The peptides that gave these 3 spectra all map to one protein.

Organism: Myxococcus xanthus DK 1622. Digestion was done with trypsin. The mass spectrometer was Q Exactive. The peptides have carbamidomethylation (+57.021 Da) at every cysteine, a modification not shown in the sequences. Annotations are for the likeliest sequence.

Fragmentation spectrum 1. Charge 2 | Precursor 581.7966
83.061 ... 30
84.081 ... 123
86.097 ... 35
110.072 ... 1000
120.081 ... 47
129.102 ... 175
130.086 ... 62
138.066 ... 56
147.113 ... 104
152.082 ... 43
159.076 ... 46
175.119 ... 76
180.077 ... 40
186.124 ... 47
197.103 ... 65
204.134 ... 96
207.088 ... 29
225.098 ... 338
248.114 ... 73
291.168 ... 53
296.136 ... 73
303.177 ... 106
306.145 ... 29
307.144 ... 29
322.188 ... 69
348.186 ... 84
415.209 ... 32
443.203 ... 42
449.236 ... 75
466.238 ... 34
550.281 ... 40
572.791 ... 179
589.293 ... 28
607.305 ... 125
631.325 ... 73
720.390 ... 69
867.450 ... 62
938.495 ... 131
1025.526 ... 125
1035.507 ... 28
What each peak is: {"y1": 147.113, "y2": 204.134, "y3": 291.168, "y4": 348.186, "y5": 449.236, "y6": 550.281, "y7": 607.305, "y8": 720.390, "y9": 867.450, "y10": 938.495, "y11": 1025.526, "b2": 225.098, "b3": 296.136, "b4": 443.203, "y1-H2O": 129.102, "y1-NH3": 130.086, "y2-H2O": 186.124, "y7-H2O": 589.293, "b2-H2O": 207.088, "a2": 197.103, "a4": 415.209, "prec-H2O++": 572.791, "int. SA": 159.076, "int. SAF": 306.145, "immonium K-NH3": 84.081, "immonium L/I": 86.097, "immonium H": 110.072, "immonium F": 120.081}
Plausible peptides:
1. HSAFLGTTGSGK (confidence 0.99)

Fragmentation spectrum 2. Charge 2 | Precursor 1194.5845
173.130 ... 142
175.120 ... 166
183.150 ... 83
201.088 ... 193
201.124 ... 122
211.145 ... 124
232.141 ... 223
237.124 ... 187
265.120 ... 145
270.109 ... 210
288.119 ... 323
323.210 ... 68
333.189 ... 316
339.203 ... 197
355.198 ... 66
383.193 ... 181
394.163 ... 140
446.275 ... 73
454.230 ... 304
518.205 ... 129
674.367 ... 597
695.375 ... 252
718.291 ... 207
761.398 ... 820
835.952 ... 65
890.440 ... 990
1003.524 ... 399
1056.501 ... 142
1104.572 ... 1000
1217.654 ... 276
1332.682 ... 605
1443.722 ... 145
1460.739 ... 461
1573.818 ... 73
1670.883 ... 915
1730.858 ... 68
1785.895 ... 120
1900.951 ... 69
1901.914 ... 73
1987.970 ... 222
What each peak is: {"y1": 175.120, "y2": 232.141, "y3": 333.189, "y4": 446.275, "y6": 674.367, "y7": 761.398, "y8": 890.440, "y9": 1003.524, "y10": 1104.572, "y11": 1217.654, "y12": 1332.682, "y13": 1460.739, "y14": 1573.818, "y15": 1670.883, "y15++": 835.952, "y16": 1785.895, "y17": 1900.951, "y18": 1987.970, "b2": 201.088, "b3": 288.119, "b7": 718.291, "b10": 1056.501, "y13-NH3": 1443.722, "b3-H2O": 270.109, "b4-H2O": 383.193, "int. SL-CO": 173.130, "int. PL-CO": 183.150, "int. SL": 201.124, "int. PL": 211.145, "int. PLQ": 339.203, "int. DPLQ": 454.230}
Plausible peptides:
1. AESLSDDPLQDITIESPMLTGR (confidence 0.99)

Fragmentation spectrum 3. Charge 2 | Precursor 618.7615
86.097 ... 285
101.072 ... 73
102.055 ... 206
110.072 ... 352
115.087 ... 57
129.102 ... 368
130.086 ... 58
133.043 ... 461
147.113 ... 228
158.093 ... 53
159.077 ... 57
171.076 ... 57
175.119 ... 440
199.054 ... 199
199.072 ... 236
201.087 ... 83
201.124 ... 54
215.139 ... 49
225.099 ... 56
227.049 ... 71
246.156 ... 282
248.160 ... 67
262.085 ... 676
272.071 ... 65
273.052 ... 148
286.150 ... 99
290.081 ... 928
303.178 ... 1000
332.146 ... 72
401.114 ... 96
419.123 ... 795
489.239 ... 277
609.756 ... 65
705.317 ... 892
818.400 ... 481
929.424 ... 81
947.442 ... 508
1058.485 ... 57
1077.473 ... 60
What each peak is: {"y1": 175.119, "y2": 303.178, "y4": 489.239, "y6": 705.317, "y7": 818.400, "y8": 947.442, "b2": 290.081, "b3": 419.123, "y1-NH3": 158.093, "y2-NH3": 286.150, "y8-H2O": 929.424, "y9-H2O": 1058.485, "b2-H2O": 272.071, "b3-H2O": 401.114, "a1": 133.043, "a2": 262.085, "prec-H2O++": 609.756, "int. EA": 201.087, "int. LS": 201.124, "immonium L/I": 86.097, "immonium Q": 101.072, "immonium E": 102.055}
Plausible peptides:
1. CEELSEADQR (confidence 0.99)

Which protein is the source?
Helicase HerA central domain-containing protein (MXAN_1591, Q1DBY0).

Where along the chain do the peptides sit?
CEELSEADQR (211-220), AESLSDDPLQDITIESPMLTGR (688-709), HSAFLGTTGSGK (769-780).

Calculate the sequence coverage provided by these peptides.
Coverage by residue: 44 of 1161 (4%).